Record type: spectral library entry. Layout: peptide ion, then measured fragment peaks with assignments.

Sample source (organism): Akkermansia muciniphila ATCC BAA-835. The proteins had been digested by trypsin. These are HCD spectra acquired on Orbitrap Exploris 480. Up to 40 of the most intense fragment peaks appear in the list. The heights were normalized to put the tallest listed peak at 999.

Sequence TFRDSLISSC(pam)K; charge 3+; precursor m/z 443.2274
picco 129.102: 66 y1-H2O,
picco 147.059: 111,
picco 147.113: 64 y1,
picco 175.120: 46,
picco 183.113: 33,
picco 221.128: 44 a2,
picco 228.134: 52,
picco 248.115: 30 y4²⁺,
picco 304.143: 36 b5²⁺,
picco 321.159: 218 y2,
picco 329.218: 33,
picco 331.107: 60,
picco 337.683: 74,
picco 346.690: 303,
picco 351.685: 31 b6-H2O²⁺,
picco 403.231: 37,
picco 408.191: 204 y3,
picco 409.189: 39,
picco 426.210: 113,
picco 471.753: 39,
picco 477.209: 42 y4-H2O,
picco 495.223: 999 y4,
picco 520.253: 38 b4,
picco 523.263: 46,
picco 528.289: 32,
picco 540.280: 50 y9²⁺,
picco 546.321: 32,
picco 579.290: 63 a5,
picco 589.273: 70 b5-H2O,
picco 590.293: 34 y5-H2O,
picco 607.283: 303 b5,
picco 608.303: 316 y5,
picco 613.813: 42 y10²⁺,
picco 657.430: 168,
picco 690.356: 52,
picco 692.373: 299 a6,
picco 702.355: 70 b6-H2O,
picco 720.367: 796 b6,
picco 731.411: 34,
picco 833.451: 35 b7
Est. probability: 90%